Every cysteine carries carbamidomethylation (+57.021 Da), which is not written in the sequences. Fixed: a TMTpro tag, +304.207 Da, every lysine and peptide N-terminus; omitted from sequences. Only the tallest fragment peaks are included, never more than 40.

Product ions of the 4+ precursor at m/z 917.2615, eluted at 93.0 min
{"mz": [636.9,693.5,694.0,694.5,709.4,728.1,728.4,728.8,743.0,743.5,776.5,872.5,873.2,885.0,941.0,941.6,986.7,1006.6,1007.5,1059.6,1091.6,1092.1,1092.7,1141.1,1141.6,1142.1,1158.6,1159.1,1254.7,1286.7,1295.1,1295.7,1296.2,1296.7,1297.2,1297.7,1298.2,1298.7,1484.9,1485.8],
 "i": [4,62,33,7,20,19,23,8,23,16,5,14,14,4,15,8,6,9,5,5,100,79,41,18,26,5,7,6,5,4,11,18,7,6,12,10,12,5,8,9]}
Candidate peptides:
1) EAGFPPGVVNIVPGFGPTVGAAISSHPQINK, probability 0.60
2) anything else, probability 0.40
Measured neutral mass: 3665.017 Da
Fragment matches: y19^2 at 1091.6, b11^2 at 693.5, y19^3 at 728.4, b12^2 at 743.0, b4 at 709.4, y23-NH3^2 or y23-H2O^2 at 1295.7, y20^2 at 1141.1, y16^2 at 941.0, b28-H2O^2 at 1485.8, b12 at 1484.9, b9 at 1158.6, y27^3 at 986.7, b8 at 1059.6

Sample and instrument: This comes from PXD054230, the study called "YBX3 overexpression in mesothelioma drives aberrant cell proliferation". Sample organism: Homo sapiens. Sample conditions: material: cultured cells; mixed conditions: mesothelioma patient-derived cell lines 7T, 8T, 13T and healthy primary control cells. Digestion: trypsin. MS/MS on Orbitrap Fusion Lumos, fragmentation by CID. Fragment m/z values are accurate only to about 0.5.